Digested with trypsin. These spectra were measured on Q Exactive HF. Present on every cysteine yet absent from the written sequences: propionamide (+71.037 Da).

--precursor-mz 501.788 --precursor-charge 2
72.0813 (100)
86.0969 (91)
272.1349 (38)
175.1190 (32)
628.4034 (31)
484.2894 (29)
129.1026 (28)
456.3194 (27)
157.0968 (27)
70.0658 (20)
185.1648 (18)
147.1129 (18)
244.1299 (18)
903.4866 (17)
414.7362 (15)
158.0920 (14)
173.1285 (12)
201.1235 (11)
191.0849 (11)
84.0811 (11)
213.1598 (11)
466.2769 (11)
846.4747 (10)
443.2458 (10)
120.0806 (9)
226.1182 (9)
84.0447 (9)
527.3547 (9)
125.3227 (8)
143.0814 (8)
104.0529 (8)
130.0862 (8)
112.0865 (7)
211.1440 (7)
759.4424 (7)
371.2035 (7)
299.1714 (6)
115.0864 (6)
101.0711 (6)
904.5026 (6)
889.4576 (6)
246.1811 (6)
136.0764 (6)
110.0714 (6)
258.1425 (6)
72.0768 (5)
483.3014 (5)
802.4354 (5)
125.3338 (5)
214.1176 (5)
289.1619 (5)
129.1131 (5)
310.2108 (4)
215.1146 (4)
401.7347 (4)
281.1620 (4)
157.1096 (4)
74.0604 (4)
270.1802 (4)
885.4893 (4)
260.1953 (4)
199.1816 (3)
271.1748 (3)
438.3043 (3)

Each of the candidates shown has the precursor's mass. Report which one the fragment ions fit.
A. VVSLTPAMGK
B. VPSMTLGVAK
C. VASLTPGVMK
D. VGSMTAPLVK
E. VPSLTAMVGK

The answer is D. Matching b and y ions: 2 for A, 2 for B, 3 for C, 10 for D and 2 for E.

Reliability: confident, 99%
Annotated peaks:
72.08: immonium V
86.10: immonium L/I
628.40: y6
129.10: a2
456.32: y4
157.10: b2
70.07: immonium P
185.16: internal LV-CO
147.11: y1
244.13: b3
903.49: y9
414.74: y8-H2O(2+)
84.08: immonium K-NH3
213.16: internal LV
846.47: y8
443.25: y9-H2O(2+)
226.12: b3-H2O
527.35: y5
104.05: immonium M
130.09: y1-NH3
211.14: internal PL
759.44: y7
246.18: y2
310.21: internal PLV
74.06: immonium T
885.49: y9-H2O
438.30: y4-H2O